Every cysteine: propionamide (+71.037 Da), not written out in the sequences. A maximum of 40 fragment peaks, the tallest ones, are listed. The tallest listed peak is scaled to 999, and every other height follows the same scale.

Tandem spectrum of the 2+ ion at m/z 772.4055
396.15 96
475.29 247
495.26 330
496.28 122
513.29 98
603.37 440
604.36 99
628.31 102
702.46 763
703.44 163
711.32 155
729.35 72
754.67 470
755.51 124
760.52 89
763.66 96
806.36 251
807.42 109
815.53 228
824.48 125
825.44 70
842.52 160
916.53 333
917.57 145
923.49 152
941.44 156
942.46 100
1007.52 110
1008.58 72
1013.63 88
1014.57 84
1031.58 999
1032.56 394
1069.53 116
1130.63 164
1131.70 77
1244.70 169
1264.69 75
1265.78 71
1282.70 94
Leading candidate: EGINVDTIVQNVSR [confident]
Mods: none
Monoisotopic mass: 1542.8002 Da
Matched intensity: 80%
Bond coverage: 9 of 13
Order not shown by the fragments: E1-I3, N11-V12, S13-R14
Interpreted peaks:
475.29 → y4+
603.37 → y5+
702.46 → y6+
815.53 → y7+
916.53 → y8+
1031.58 → y9+
1130.63 → y10+
1244.70 → y11+
513.29 → b5+
628.31 → b6+
729.35 → b7+
842.52 → b8+
941.44 → b9+
1069.53 → b10+
1282.70 → b12+
1013.63 → y9-H2O+
396.15 → b4-H2O+
495.26 → b5-H2O+
711.32 → b7-H2O+
824.48 → b8-H2O+
923.49 → b9-H2O+
1264.69 → b12-H2O+
763.66 → prec-H2O++
604.36 → y5+ iso1
703.44 → y6+ iso1
917.57 → y8+ iso1
942.46 → b9+ iso1
1032.56 → y9+ iso1
1131.70 → y10+ iso1

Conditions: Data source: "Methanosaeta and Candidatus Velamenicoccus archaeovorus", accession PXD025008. Recorded for this sample: run type: fraction series; organism: Methanosaeta and Candidatus Velamenicoccus archaeovorus (enrichment culture); material: cells; medium: methanogenic medium with limonene as carbon source; fraction: gel slice 10. Digestion: trypsin. Recorded with CID fragmentation (instrument: LTQ Orbitrap Velos). Fragment masses are of low resolution, good to about 0.5 m/z.